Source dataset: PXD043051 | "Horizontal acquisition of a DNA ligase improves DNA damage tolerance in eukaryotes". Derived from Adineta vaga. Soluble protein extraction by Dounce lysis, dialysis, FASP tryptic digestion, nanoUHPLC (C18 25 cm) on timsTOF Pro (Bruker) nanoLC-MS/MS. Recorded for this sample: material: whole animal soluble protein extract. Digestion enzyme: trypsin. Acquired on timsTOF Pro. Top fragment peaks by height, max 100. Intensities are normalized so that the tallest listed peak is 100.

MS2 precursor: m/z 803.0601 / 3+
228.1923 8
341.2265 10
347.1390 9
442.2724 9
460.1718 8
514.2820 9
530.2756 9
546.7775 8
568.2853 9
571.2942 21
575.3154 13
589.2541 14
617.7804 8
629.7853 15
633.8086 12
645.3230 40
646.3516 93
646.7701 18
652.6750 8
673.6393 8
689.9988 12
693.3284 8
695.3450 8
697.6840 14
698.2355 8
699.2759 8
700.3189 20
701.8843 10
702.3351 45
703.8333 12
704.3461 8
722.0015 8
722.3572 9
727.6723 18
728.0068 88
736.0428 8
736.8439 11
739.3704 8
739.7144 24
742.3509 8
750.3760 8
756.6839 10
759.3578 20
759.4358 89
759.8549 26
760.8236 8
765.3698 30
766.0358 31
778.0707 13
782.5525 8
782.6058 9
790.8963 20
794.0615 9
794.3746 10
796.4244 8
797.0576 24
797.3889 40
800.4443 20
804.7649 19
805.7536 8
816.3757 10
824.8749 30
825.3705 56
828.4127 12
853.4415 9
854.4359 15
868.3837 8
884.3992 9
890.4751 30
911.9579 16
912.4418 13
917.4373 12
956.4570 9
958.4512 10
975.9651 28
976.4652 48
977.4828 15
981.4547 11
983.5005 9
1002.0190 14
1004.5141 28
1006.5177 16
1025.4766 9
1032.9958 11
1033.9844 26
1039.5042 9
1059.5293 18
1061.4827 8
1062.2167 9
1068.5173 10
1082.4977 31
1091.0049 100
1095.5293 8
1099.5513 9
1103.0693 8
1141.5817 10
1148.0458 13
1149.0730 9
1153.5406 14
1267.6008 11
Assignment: none found
Observed mass: 2406.158 Da